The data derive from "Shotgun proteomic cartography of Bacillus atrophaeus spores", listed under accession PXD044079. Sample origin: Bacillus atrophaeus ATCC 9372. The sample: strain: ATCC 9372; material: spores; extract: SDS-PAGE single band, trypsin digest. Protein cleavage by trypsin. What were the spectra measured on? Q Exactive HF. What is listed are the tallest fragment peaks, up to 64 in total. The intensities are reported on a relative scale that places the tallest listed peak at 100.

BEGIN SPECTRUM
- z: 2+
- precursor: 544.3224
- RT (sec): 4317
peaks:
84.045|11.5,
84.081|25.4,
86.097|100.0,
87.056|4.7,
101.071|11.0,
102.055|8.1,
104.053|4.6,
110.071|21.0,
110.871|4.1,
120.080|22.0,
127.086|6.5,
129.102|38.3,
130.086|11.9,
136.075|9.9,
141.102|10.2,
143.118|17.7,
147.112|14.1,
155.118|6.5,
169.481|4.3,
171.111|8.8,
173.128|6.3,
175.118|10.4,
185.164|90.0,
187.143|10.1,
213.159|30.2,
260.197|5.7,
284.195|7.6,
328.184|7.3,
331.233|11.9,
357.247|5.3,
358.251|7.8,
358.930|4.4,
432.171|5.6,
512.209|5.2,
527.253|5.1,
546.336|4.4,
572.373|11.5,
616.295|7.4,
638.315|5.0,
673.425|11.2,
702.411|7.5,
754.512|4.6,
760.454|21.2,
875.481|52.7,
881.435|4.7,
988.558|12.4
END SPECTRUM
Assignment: VLN(deam)STGALALK (confidence 0.99)
PTMs: deamidation on N3; Chemical formula: C48H86N12O16; Precursor error: +1.6 ppm; Bond coverage: 8 of 10; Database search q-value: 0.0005; From protein: Dihydrolipoyl dehydrogenase (BATR1942_05075, A0ABM5LVS4); Residues: 163-173; Species: Bacillus atrophaeus; Observed mass: 1086.630 Da
Fragment ions: imm K-NH3 (84.081), imm L/I (86.097), y(1)-H2O+ (129.102), y(1)-NH3+ (130.086), y(1)+ (147.112), a(2)+ (185.164), b(2)+ (213.159), y(2)+ (260.197), b(3)+ (328.184), y(3)+ (331.233), y(6)+ (572.373), y(7)+ (673.425), y(8)+ (760.454), y(9)+ (875.481), y(10)+ (988.558)